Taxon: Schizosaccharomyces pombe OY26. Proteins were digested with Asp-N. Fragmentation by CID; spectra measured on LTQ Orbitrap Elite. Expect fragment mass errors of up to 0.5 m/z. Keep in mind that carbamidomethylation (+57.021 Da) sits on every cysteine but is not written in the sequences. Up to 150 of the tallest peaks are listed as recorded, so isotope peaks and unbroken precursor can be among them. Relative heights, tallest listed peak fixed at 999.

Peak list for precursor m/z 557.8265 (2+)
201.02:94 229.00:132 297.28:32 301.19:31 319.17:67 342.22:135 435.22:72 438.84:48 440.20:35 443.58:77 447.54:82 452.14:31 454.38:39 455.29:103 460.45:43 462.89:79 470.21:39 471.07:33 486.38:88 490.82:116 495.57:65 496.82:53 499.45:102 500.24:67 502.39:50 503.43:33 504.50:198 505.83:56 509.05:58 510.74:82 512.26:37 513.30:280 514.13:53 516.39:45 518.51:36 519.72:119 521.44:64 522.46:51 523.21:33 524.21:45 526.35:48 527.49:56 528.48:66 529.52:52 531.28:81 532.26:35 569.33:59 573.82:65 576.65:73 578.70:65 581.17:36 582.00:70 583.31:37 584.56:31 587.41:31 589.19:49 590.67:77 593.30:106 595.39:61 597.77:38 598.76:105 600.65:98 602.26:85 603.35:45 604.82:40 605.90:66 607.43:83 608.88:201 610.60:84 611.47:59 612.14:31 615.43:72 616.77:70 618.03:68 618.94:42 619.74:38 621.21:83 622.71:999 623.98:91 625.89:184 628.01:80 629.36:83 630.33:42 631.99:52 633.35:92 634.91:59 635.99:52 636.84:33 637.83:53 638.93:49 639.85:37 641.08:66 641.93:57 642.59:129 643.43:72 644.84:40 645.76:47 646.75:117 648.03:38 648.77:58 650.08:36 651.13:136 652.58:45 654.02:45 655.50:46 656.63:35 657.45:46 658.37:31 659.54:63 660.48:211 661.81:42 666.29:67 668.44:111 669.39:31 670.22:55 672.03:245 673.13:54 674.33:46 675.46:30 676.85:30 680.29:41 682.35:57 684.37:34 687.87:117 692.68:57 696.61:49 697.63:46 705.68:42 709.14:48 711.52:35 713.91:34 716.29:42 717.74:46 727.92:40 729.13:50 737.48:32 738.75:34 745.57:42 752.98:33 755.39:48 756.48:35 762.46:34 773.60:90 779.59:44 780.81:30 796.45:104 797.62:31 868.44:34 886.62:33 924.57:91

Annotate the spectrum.
ion	m/z
y3 +KTA	319.17
y6 +NVQ	660.48
y7 +L	773.60
b2 +DL	229.00
b3 +L	342.22
b4 +L	455.29
b5 +N	569.33
b6 +V	668.44
b7 +Q	796.45
b8 +K	924.57
b6 M+1	669.39
b7 M+1	797.62

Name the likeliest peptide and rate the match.
DLLLNVQKTA, almost certain, 99%

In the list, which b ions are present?
b2, b3, b4, b5, b6, b7 and b8.